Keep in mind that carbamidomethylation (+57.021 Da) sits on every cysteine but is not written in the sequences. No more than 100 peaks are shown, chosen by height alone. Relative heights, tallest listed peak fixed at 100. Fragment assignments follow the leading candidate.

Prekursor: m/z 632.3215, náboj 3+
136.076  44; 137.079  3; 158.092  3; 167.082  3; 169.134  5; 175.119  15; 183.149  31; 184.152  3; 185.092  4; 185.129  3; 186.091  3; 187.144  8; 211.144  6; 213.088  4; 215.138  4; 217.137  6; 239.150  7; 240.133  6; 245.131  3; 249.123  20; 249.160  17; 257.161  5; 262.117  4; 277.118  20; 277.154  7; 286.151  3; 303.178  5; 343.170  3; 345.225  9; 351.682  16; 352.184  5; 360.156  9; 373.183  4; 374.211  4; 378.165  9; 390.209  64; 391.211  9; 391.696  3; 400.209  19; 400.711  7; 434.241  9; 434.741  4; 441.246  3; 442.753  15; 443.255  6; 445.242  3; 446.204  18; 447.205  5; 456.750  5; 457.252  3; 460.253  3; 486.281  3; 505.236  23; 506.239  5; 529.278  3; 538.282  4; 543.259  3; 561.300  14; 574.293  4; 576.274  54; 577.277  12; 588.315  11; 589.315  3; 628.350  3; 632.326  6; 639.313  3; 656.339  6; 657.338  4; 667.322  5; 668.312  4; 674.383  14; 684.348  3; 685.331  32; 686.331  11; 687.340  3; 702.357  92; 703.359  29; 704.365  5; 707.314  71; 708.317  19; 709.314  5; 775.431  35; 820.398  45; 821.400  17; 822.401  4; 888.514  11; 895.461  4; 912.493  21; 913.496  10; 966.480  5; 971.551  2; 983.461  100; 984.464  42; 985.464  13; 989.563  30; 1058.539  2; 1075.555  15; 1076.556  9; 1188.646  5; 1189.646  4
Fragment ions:
- 175.119: y1
- 303.178: y3
- 390.209: y4
- 505.236: y5
- 576.274: y6
- 707.314: y7
- 820.398: y8
- 983.461: y9
- 257.161: b2
- 441.246: b4
- 588.315: b5
- 702.357: b6
- 351.682: b6++
- 400.209: b7++
- 912.493: b8
- 456.750: b8++
- 1075.555: b9
- 538.282: b9++
- 1188.646: b10
- 158.092: y1-NH3
- 286.151: y3-NH3
- 373.183: y4-NH3
- 239.150: b2-H2O
- 240.133: b2-NH3
- 684.348: b6-H2O
- 685.331: b6-NH3
- 343.170: b6-NH3++
- 391.696: b7-NH3++
- 895.461: b8-NH3
- 1058.539: b9-NH3
- 529.278: b9-H2O++
- 167.082: PS-H2O internal
- 183.149: PI-CO internal
- 185.092: PS internal
- 211.144: PI internal
- 217.137: IM-CO internal
- 245.131: IM internal
- 249.160: IY-CO internal
- 262.117: FN internal
- 277.154: IY internal
- 446.204: PSFN internal
- 543.259: PSFNP internal
- 656.339: PSFNPI internal
- 136.076: immonium Y
- 137.079: immonium Y M+1
- 184.152: PI-CO internal M+1
- 352.184: b6++ M+1
- 391.211: y4 M+1
- 400.711: b7++ M+1
- 447.205: PSFN internal M+1
- 457.252: b8++ M+1
- 506.239: y5 M+1
- 577.277: y6 M+1
- 589.315: b5 M+1
- 657.338: PSFNPI internal M+1
- 686.331: b6-NH3 M+1
- 687.340: b6-NH3 M+2
- 703.359: b6 M+1
- 704.365: b6 M+2
- 708.317: y7 M+1
- 709.314: y7 M+2
- 821.400: y8 M+1
- 822.401: y8 M+2
- 913.496: b8 M+1
- 984.464: y9 M+1
- 985.464: y9 M+2
- 1076.556: b9 M+1
- 1189.646: b10 M+1
ID: KQPSFNPIYIMADSGAR
Certainty: 99%
Modified residues: none | Calculated mass: 1893.9407 Da | Error: +1.0 ppm | Bond coverage: 13 of 16 | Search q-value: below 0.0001 | Protein: DNA-directed RNA polymerase subunit beta' (rpoC, Q1D7U2) | Residues: 706-722 | Taxon: Myxococcus xanthus | Measured neutral mass: 1893.943 Da | Order not shown by the fragments: K1-Q2, P3-S4, G15-A16

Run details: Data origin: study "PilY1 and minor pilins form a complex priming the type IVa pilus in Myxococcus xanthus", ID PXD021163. Sampled organism(s): Myxococcus xanthus DK 1622. Sample details: strain: DK1622 derivative. enzyme=trypsin. The mass spectrometer was Q Exactive.